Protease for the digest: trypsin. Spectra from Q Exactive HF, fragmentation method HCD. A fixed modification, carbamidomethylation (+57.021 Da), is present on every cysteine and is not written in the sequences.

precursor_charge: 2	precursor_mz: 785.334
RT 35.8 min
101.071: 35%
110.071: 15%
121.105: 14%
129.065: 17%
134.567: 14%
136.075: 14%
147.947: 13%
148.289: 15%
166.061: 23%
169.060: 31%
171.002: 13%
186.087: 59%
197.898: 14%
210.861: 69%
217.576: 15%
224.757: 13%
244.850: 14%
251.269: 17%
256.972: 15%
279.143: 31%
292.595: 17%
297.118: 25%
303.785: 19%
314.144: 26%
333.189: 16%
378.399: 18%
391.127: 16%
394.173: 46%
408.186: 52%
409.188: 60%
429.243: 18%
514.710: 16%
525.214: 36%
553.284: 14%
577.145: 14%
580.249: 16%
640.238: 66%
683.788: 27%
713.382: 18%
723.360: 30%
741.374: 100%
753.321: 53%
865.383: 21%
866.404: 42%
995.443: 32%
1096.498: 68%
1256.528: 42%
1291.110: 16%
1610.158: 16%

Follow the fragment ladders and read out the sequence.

With m/z 785.334 and charge 2+, the precursor has a neutral mass of 1568.653 Da.

y ions in order from the C-terminus, measured from water plus a proton (19.018):
y? 394.173: +375.155 = a stretch that the mass alone does not identify
y? 525.214: +131.041 = M
y? 640.238: +115.024 = D
y? 753.321: +113.083 = L/I
y? 866.404: +113.083 = L/I
y? 995.443: +129.039 = E
y? 1096.498: +101.055 = T
y? 1256.528: +160.030 = C(+57.02)
Difference between MH+ and the last y ion: 313.13 = a stretch that the mass alone does not identify

b ladder, starting at 1.007 for a proton, read from the N-terminus:
b2 186.087: +185.080 = tentatively A + N, or G + Q, order unknown
b3 314.144: +128.057 = Q

That gives <gap 185.080>QCTELLDM<gap 375.155>; these steps do not settle the rest. Read L as L or I.

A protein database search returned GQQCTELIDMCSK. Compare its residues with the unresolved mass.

185.080 = GQ (calculated 185.080)
375.155 = C(+57.02)SK (calculated 375.158)
Whole peptide: calculated 1568.663 Da, measured 1568.653.

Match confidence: confident, 99%
Annotation: 101.071 = imm Q, 169.060 = b2-NH3, 186.087 = b2, 297.118 = b3-NH3, 314.144 = b3, 391.127 = internal CTE, 394.173 = y3, 525.214 = y4, 640.238 = y5, 683.788 = y11-H2O 2+, 753.321 = y6, 866.404 = y7, 995.443 = y8, 1096.498 = y9, 1256.528 = y10